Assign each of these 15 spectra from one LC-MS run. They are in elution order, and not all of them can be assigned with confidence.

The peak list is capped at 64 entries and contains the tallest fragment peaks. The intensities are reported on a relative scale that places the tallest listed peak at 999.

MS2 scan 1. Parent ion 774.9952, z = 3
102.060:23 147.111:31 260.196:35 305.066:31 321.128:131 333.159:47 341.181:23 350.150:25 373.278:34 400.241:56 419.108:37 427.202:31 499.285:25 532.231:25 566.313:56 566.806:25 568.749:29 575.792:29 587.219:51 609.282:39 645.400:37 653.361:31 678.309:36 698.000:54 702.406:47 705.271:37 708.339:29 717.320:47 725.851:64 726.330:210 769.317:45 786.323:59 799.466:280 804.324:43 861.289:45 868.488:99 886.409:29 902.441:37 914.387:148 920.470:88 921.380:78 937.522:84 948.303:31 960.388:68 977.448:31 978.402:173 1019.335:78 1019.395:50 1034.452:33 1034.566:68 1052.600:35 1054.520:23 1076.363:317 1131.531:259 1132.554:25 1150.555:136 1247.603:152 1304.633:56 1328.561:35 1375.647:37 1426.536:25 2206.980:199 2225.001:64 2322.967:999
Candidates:
- S[Phospho]SSSM[Oxidation]RESAGPPSS[Phospho]PGGSGALLK, 0.30
- SS[Phospho]SSM[Oxidation]RESAGPPSS[Phospho]PGGSGALLK, 0.20
- SSS[Phospho]SM[Oxidation]RESAGPPSS[Phospho]PGGSGALLK, 0.15
- SSSS[Phospho]M[Oxidation]RESAGPPSS[Phospho]PGGSGALLK, 0.15
These differ only in where the modification sits.
Ion assignments, taking the likeliest candidate:
2322.967,parent+
1076.363,b10+
799.466,y9+
978.402,b10-H3PO4+
1247.603,y13+
1150.555,y12+
868.488,y10-H3PO4+
921.380,b9-H3PO4+
1019.335,b9+
400.241,y9++
1304.633,y14+
587.219,b11++
702.406,y8+
769.317,parent-NH3+++
861.289,b7+
645.400,y7+
1375.647,y15+
260.196,y2+
373.278,y3+
147.111,y1+
948.303,b8+
1132.554,y12-H2O+
1426.536,b14-H3PO4+

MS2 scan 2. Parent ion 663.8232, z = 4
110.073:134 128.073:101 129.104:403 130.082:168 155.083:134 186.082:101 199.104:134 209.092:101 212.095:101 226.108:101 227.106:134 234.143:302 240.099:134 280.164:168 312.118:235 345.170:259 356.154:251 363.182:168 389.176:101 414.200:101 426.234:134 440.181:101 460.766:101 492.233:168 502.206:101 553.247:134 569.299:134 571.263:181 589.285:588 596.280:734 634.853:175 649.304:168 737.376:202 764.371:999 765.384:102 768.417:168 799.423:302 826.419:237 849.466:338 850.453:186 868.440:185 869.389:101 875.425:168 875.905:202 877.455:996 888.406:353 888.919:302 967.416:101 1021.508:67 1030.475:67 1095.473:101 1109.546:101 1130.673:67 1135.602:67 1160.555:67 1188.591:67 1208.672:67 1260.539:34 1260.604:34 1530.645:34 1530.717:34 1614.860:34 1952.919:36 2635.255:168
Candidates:
- [Gln->pyro-Glu]-QAEQRPALSGSVDVHKS[Phospho]PLPEESK, 0.98
Ion assignments:
764.371,b7+
877.455,b8+
596.280,b5+
589.285,y5+
129.104,y1-H2O+
888.406,y16++
849.466,a8+
234.143,y2+
799.423,y7+
312.118,b3+
868.440,y8-H3PO4+
571.263,y5-H2O+
363.182,y3+
492.233,y4+
110.073,immonium H
155.083,a2+
426.234,PALSG internal
440.181,b4+
1021.508,b10+

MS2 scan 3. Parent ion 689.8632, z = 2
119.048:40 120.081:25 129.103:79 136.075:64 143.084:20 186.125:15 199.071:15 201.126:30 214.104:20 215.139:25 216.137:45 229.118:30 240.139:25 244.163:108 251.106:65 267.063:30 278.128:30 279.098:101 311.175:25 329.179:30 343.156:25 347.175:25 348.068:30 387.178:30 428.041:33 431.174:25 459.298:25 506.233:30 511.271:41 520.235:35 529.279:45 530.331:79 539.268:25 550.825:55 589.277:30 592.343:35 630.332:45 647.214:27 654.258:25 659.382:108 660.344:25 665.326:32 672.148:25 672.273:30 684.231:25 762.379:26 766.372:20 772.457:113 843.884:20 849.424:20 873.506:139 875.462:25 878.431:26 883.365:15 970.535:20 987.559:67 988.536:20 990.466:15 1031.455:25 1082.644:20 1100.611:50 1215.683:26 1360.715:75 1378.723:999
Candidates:
- YDLNTIEASKPK, 0.99
Ion assignments:
1378.723,parent+
873.506,y8+
772.457,y7+
659.382,y6+
244.163,y2+
279.098,b2+
129.103,y1-H2O+
530.331,y5+
987.559,y9+
251.106,a2+
136.075,immonium Y
550.825,y10++
1100.611,y10+
506.233,b4+
459.298,y4+
970.535,y9-NH3+

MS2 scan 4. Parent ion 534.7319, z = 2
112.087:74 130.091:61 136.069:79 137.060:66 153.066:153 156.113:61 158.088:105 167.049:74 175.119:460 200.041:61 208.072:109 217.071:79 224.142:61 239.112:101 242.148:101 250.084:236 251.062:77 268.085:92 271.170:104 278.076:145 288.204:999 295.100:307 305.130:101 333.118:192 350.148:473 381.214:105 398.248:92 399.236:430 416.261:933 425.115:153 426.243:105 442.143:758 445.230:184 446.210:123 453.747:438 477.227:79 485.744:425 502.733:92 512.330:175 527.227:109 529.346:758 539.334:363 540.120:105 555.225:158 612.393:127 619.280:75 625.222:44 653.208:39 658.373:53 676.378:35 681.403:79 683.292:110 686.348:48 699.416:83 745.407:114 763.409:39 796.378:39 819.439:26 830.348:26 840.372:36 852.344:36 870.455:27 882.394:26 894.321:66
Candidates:
- [Gln->pyro-Glu]-QNS[Phospho]M[Oxidation]LQLR, 0.99
Ion assignments:
288.204,y2+
416.261,y3+
529.346,y4+
442.143,b4-H3PO4+
175.119,y1+
399.236,y3-NH3+
485.744,parent-H3PO4++
295.100,b3-H3PO4+
555.225,b5-H3PO4+
745.407,y6-H3PO4+
683.292,b6-H3PO4+
208.072,b2-H2O+
540.120,b4+
242.148,LQ internal
502.733,parent-CH4SO++
112.087,immonium R-NH3
796.378,b7-H3PO4+
653.208,b5+
676.378,y5+
830.348,b7-CH4SO+

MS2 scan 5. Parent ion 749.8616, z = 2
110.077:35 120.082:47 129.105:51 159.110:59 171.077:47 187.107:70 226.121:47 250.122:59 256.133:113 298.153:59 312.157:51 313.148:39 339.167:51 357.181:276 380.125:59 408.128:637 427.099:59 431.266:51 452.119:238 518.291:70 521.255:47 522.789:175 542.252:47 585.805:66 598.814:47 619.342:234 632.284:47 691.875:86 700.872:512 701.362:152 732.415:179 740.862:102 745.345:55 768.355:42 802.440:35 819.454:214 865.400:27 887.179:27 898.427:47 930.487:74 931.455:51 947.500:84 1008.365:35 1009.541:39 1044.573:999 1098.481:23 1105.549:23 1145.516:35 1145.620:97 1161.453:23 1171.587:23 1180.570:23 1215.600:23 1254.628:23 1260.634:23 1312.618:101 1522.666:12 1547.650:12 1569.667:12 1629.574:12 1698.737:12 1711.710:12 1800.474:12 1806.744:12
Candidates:
- SVS[Phospho]TPQSLTSGGGLK, 0.95
Ion assignments:
1044.573,y11+
700.872,parent-H3PO4++
357.181,b4-H3PO4+
619.342,y7+
819.454,y9+
732.415,y8+
522.789,y11++
256.133,b3-H3PO4+
740.862,parent-H2O++
1312.618,y13+
1145.620,y12+
947.500,y10+
930.487,y10-NH3+
187.107,b2+
518.291,y6+
159.110,a2+
431.266,y5+
226.121,PQ internal
802.440,y9-NH3+
1254.628,b14-H3PO4+

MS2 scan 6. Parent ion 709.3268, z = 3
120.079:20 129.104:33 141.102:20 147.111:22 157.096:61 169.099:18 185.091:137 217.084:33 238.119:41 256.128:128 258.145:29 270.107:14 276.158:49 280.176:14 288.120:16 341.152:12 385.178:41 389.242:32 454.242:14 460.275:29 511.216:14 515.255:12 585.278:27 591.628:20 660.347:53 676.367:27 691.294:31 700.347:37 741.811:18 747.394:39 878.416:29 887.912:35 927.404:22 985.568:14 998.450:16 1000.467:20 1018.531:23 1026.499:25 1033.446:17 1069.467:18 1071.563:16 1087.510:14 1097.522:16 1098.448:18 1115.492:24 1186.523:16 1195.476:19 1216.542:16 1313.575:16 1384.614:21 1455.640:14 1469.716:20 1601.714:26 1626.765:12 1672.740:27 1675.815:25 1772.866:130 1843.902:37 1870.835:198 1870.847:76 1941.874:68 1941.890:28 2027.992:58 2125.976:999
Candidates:
- SPAPTADS[Phospho]TERSVASEALEK, 0.50
- SPAPTADSTERS[Phospho]VASEALEK, 0.30
- SPAPT[Phospho]ADSTERSVASEALEK, 0.10
These differ only in where the modification sits.
Ion assignments, taking the likeliest candidate:
2125.976,parent+
185.091,b2+
1772.866,y17-H3PO4+
256.128,b3+
1870.847,y17+
1941.874,y18+
157.096,a2+
660.347,y12++
276.158,y2+
238.119,b3-H2O+
747.394,y7+
1843.902,y18-H3PO4+
129.104,y1-H2O+
389.242,y3+
460.275,y4+
258.145,y2-H2O+
1672.740,y15+
1601.714,y14+
1675.815,y16-H3PO4+
147.111,y1+
927.404,y17-NH3++
288.120,TAD internal
1071.563,y10-H2O+
270.107,TAD-H2O internal

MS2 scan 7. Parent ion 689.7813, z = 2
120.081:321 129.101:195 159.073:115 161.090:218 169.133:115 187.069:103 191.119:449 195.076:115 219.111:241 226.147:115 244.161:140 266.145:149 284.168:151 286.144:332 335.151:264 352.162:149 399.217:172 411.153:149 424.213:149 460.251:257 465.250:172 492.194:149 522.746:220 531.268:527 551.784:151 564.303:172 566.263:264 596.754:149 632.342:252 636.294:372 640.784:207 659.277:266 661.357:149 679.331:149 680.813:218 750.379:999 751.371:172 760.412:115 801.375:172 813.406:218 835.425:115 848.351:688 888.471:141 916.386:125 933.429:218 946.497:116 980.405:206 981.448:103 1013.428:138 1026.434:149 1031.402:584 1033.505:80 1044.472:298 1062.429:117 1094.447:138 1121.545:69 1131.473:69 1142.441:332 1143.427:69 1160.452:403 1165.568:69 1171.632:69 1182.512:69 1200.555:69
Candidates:
- AFEDDAATFS[Phospho]PK, 0.98
Ion assignments:
1031.402,y9+
191.119,a2+
1160.452,y10+
1142.441,y10-H2O+
120.081,immonium F
659.277,y5+
460.251,y4-H3PO4+
632.342,y6-H3PO4+
219.111,b2+
933.429,y9-H3PO4+
640.784,parent-H3PO4++
129.101,y1-H2O+
916.386,y8+
1143.427,y10-NH3+

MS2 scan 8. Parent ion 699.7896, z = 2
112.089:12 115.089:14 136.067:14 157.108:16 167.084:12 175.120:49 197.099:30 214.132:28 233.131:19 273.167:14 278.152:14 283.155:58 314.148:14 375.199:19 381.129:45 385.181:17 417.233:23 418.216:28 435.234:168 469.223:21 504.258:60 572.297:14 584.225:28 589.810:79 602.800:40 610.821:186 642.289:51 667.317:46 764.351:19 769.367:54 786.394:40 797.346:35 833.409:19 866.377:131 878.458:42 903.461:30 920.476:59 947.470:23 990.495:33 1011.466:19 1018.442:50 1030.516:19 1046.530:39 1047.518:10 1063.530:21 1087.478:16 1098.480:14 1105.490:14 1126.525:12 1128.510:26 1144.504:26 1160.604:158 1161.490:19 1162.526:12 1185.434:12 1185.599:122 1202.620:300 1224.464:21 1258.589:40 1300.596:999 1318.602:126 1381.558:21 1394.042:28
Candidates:
- GRS[Phospho]PRYS[Phospho]PYR, 0.99
Ion assignments:
435.234,y3+
866.377,b7-H3PO4+
504.258,y4-H3PO4+
920.476,y7-H3PO4+
283.155,b3-H3PO4+
1018.442,y7+
175.120,y1+
667.317,y5-H3PO4+
381.129,b3+
797.346,b6+
214.132,b2+
418.216,y3-NH3+
584.225,y4-H2O+
1224.464,b9+
157.108,y1-H2O+
1087.478,y8-H3PO4+
1185.434,y8+
112.089,immonium R-NH3

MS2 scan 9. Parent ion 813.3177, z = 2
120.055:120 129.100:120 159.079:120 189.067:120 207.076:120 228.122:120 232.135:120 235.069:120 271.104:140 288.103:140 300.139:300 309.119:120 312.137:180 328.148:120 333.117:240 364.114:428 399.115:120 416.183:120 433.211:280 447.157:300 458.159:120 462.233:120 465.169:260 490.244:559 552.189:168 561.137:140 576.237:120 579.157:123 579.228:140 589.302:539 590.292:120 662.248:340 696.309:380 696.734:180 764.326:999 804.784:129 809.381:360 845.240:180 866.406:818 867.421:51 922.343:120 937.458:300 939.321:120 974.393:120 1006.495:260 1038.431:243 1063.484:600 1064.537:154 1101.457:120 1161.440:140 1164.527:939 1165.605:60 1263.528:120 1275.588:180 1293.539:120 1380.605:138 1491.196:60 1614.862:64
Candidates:
- M[Oxidation]SETGS[Phospho]AGGYVGSNGR, 0.98
Ion assignments:
764.326,parent-H3PO4++
1164.527,y13-H3PO4+
866.406,y9+
1063.484,y12-H3PO4+
490.244,y5+
589.302,y6+
364.114,b3+
809.381,y8+
662.248,b7-H3PO4+
447.157,b4-H2O+
937.458,y10+
433.211,y4+
465.169,b4+
1038.431,b11-H3PO4+
1161.440,y12+
1380.605,y15-H3PO4+
804.784,parent-NH3++
207.076,a2+
232.135,y2+
235.069,b2+
416.183,y4-NH3+

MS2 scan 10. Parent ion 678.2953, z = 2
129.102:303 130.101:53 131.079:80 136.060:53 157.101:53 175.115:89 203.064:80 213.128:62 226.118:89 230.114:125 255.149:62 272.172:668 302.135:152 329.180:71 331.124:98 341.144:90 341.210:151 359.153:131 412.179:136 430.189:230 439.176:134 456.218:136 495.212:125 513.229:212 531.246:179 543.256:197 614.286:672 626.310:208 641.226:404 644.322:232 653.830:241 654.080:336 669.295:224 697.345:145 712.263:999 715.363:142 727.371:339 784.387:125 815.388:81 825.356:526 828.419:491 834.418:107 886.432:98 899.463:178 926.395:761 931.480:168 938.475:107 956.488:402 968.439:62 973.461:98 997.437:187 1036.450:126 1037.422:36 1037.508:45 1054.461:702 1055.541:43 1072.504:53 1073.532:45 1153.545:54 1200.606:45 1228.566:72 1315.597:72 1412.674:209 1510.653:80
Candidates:
- SDVGATIASDS[Phospho]PR, 0.99
Ion assignments:
712.263,y6+
926.395,y8+
1054.461,y10+
614.286,y6-H3PO4+
272.172,y2+
825.356,y7+
828.419,y8-H3PO4+
641.226,y5+
956.488,y10-H3PO4+
727.371,y7-H3PO4+
644.322,b7+
430.189,b5+
669.295,parent-H2O++
513.229,b6-H2O+
626.310,b7-H2O+
543.256,y5-H3PO4+
997.437,y9+
531.246,b6+
899.463,y9-H3PO4+
302.135,b3+
697.345,b8-H2O+
715.363,b8+
456.218,y4-H3PO4+
412.179,b5-H2O+
439.176,y3+
359.153,b4+
1036.450,y10-H2O+
784.387,b9-H2O+
230.114,GAT internal
341.144,b4-H2O+
203.064,b2+
329.180,VGAT internal
255.149,y2-NH3+
1153.545,y11+
1055.541,y11-H3PO4+
1037.422,y10-NH3+

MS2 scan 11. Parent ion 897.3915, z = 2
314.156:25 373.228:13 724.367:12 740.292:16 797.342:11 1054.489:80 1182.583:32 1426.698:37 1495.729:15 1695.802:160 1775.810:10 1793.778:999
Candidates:
- AES[Phospho]PFKGGSEGYQQTK, 0.90
Ion assignments:
1793.778,parent+
1054.489,y10+
1426.698,y13+
1182.583,y11+
740.292,b6+
1495.729,y14-H3PO4+
724.367,y6+
797.342,y14++

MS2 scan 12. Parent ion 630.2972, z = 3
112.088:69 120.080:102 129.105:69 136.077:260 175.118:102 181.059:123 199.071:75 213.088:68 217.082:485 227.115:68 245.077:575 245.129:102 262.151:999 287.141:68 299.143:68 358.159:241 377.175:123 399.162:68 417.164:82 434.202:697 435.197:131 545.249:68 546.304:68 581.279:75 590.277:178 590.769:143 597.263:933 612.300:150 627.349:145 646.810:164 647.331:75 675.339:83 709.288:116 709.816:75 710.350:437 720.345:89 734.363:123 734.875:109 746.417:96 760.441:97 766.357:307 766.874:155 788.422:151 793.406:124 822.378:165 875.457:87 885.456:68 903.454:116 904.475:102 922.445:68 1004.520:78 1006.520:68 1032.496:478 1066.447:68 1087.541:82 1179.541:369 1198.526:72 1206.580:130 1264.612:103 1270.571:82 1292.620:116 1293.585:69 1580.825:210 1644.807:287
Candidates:
- DEIIRFEEM[Oxidation]LYGDSR, 0.99
Ion assignments:
262.151,y2+
597.263,y5+
434.202,y4+
245.077,b2+
217.082,a2+
1032.496,b8+
710.350,y6+
1179.541,b9+
766.357,y12++
1644.807,y13+
136.077,immonium Y
358.159,b3+
590.277,b9++
646.810,b10++
627.349,b5+
377.175,y3+
734.363,y12-CH4SO++
1292.620,b10+
903.454,b7+
120.080,immonium F
175.118,y1+
245.129,y2-NH3+
875.457,a7+
709.816,y11++
112.088,immonium R-NH3
546.304,IRFE internal
885.456,b7-H2O+

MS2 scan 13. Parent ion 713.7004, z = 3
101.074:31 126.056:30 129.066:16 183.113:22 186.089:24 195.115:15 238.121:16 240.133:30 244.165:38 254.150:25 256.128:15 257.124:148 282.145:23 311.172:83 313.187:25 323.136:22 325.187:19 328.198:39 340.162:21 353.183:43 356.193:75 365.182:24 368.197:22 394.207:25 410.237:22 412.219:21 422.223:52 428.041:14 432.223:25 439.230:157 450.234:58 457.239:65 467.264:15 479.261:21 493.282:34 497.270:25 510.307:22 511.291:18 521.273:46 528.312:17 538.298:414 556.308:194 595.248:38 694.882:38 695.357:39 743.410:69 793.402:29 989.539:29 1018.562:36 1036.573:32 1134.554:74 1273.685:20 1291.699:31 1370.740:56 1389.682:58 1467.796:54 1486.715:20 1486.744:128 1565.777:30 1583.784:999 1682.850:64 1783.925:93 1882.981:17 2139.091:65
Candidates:
- AGQVTVPPPSAPAAATKPSS[Phospho]PK, 0.90
- AGQVTVPPPSAPAAATKPS[Phospho]SPK, 0.10
These differ only in where the modification sits.
Ion assignments, taking the likeliest candidate:
1583.784,y16+
538.298,b6-H2O+
556.308,b6+
439.230,b5-H2O+
257.124,b3+
1486.744,y15+
311.172,APAA internal
356.193,b4+
1134.554,y11+
743.410,y16-H3PO4++
457.239,b5+
2139.091,parent+
1682.850,y17+
450.234,PPPSA internal
1389.682,y14+
521.273,PPSAPA internal
353.183,PPSA internal
328.198,a4+
694.882,y15-H3PO4++
595.248,y5+
244.165,y2+
1036.573,y11-H3PO4+
1291.699,y14-H3PO4+
1565.777,y16-H2O+
240.133,APA internal
313.187,y3-H3PO4+
497.270,y5-H3PO4+
186.089,GQ internal
282.145,PPS internal
412.219,PAAAT internal
528.312,a6+
1882.981,y19+
129.066,b2+
195.115,PP internal
256.128,PSA internal

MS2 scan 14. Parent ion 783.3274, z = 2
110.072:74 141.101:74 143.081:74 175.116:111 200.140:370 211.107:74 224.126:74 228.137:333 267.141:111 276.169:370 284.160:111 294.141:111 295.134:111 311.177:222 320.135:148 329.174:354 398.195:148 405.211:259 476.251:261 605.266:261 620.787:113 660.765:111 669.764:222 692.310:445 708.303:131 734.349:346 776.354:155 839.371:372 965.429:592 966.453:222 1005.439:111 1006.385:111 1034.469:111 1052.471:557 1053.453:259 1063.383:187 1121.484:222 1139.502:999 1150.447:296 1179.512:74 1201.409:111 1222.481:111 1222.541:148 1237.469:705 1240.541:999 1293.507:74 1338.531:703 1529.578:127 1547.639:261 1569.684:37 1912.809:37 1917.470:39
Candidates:
- NLTSSGSFS[Phospho]EAETR, 0.50
- NLTSSGS[Phospho]FSEAETR, 0.50
These differ only in where the modification sits.
Ion assignments, taking the likeliest candidate:
1139.502,y11-H3PO4+
1240.541,y12-H3PO4+
1237.469,y11+
1338.531,y12+
965.429,y9-H3PO4+
1052.471,y10-H3PO4+
200.140,a2+
276.169,y2+
734.349,parent-H3PO4++
228.137,b2+
1150.447,y10+
476.251,y4+
405.211,y3+
311.177,b3-H2O+
669.764,y12++
776.354,b8-H2O+
620.787,y12-H3PO4++
175.116,y1+
660.765,y12-H2O++
1006.385,y8+
211.107,b2-NH3+

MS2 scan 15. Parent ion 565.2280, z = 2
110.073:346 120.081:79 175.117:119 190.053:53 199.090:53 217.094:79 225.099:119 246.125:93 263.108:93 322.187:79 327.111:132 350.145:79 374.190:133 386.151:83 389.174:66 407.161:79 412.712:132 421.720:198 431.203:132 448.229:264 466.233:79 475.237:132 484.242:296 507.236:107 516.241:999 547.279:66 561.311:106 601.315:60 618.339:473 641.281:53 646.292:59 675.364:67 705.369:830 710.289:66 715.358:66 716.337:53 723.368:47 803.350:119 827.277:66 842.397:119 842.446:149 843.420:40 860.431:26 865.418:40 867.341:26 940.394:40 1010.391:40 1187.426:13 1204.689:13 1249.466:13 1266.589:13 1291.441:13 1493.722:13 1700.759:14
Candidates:
- [Acetyl]-M[Oxidation]HSGLGS[Phospho]FR, 0.99
Ion assignments:
516.241,parent-H3PO4++
705.369,y7-H3PO4+
618.339,y6-H3PO4+
110.073,immonium H
448.229,y4-H3PO4+
421.720,y8-H3PO4++
327.111,b2+
175.117,y1+
225.099,HS internal
803.350,y7+
561.311,y5-H3PO4+
386.151,a3+
120.081,immonium F
322.187,y2+
350.145,y6-NH3++
710.289,b7-H3PO4+
190.053,b1+
641.281,b6+
940.394,y8+

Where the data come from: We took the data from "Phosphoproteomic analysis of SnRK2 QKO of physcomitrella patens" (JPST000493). Conditions of this sample: organism: Physcomitrella patens. Protein cleavage by trypsin. Mass spectrometer: TripleTOF 5600.